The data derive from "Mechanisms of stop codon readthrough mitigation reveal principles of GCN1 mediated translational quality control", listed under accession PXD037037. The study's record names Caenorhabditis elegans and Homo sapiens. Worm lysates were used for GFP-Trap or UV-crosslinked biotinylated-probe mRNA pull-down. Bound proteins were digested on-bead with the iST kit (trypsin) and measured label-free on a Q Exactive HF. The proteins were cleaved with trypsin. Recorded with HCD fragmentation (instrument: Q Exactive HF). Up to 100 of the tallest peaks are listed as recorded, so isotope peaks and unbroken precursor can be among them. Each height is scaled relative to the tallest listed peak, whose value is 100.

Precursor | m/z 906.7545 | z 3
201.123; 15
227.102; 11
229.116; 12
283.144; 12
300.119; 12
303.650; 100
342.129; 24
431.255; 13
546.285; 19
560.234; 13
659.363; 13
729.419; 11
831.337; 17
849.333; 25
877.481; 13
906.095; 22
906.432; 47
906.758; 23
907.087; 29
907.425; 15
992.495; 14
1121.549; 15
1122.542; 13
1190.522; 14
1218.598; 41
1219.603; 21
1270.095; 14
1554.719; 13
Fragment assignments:
y4+	431.255
y5+ +D	546.285
y6+ +I	659.363
y8+ +FA	877.481
y9+ +D	992.495
y10+ +E	1121.549
y11+ +P	1218.598
b5+	560.234
b8+ +DSS	849.333
b11+ +IID	1190.522
internal SI	201.123
internal PE	227.102
internal ID	229.116
internal SDP	300.119
internal PED	342.129
y11+ isotope	1219.603
Match: LM[Oxidation]SDPDSSIIDFYPEDFAIDLNGK
Certainty: highly likely, 90%
Also possible: -
Modified residues: oxidation on M2
Error: -0.1 ppm
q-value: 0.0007
Taxon: Homo sapiens
Neutral mass: 2717.242 Da